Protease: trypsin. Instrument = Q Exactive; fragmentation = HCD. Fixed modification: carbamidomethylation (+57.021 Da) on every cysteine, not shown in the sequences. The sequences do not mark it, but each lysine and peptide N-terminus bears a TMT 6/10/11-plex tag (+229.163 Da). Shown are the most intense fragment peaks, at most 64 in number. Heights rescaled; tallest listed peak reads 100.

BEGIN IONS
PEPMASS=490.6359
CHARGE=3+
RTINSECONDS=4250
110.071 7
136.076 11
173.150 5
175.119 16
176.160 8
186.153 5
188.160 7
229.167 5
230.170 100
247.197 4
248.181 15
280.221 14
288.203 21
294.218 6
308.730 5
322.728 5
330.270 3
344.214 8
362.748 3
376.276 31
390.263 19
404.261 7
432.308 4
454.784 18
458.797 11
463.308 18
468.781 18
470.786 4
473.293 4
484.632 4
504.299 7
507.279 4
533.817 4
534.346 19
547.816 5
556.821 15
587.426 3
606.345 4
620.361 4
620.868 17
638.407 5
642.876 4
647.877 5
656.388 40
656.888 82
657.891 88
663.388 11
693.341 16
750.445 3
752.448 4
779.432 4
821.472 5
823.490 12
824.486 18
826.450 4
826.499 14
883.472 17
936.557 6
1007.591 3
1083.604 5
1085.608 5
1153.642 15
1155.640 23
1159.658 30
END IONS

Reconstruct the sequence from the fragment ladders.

Precursor m/z = 490.6359, charge = 3+, neutral mass = 1468.886 Da.

y ladder from the C-terminus, baseline water + proton = 19.018:
y1 376.276: +357.258 = K(+229.16)
y2 463.308: +87.032 = S
y3 534.346: +71.038 = A
y4 663.388: +129.042 = E
y5 826.450: +163.062 = Y
y6 883.472: +57.022 = G
Intact peptide (MH+) less the final y ion: 586.42 = K(+229.16) with the terminal +229.16

b ladder from the N-terminus, baseline proton = 1.007:
b1 587.426: +586.419 = K(+229.16) with the terminal +229.16
b ion 936.557: +349.131 = possibly W + Y (order not shown)
b ion 1007.591: +71.034 = A
From the last b ion to the whole peptide (MH+ - H2O): 444.29 = possibly K(+229.16) + S (order not shown)

Matched peptide: KGYEASK. Calculated mass: 1468.886 Da.

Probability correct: 99%
Explained peaks:
230.170	cleaved tag
376.276	y_1
534.346	y_3
468.781	b_4(2+)
463.308	y_2
883.472	y_6
136.076	Imm-Y
663.388	y_4
404.261	b_3(2+)
504.299	b_5(2+)
294.218	b_1(2+)
936.557	b_4
547.816	b_6(2+)
322.728	b_2(2+)
484.632	precursor-H2O(3+)
826.450	y_5
587.426	b_1
1007.591	b_5